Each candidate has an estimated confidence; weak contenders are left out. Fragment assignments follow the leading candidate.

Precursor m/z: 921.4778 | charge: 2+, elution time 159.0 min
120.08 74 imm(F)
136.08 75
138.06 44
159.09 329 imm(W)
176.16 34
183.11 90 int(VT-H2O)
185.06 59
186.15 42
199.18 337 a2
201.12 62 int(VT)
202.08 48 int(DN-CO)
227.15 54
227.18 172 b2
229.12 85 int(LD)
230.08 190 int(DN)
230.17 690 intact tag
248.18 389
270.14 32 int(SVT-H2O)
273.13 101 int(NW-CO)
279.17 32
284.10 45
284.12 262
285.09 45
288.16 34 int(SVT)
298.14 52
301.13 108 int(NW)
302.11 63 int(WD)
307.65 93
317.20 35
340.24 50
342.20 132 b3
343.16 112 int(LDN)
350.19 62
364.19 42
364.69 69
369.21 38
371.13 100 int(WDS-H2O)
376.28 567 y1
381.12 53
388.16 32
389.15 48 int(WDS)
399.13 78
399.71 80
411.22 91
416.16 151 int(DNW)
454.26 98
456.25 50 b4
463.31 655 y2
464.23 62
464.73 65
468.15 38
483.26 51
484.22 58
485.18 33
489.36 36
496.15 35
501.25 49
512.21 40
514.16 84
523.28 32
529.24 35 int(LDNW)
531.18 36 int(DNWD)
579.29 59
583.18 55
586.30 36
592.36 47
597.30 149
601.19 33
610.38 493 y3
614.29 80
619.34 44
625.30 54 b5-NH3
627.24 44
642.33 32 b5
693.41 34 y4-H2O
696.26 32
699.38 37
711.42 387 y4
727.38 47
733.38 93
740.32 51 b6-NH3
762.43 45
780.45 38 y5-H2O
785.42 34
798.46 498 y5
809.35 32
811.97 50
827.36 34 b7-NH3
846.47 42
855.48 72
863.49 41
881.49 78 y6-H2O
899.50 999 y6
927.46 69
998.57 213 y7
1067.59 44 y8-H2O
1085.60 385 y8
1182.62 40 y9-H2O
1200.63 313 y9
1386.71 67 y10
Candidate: LLDNWDSVTSTFSK(tmt) - 99%
PTMs: a TMT 6/10/11-plex tag on K14; Molecular formula: C80[13C]4H129N18[15N]O27; Error: +0.0 ppm; Matched intensity: 69%; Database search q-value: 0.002; Protein: Apolipoprotein A-I (APOA1, P02647); Location: 70-83

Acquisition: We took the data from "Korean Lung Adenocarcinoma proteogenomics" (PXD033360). Material from Homo sapiens was analysed. Sample conditions: material: lung tissue; clinical group: never-smoker lung adenocarcinoma without EGFR or ALK alteration; extract: tryptic peptides, high-pH reversed-phase fraction, global proteome; fraction: 5. The proteins underwent trypsin digestion. For these measurements the instrument was Q Exactive and fragmentation was done by HCD.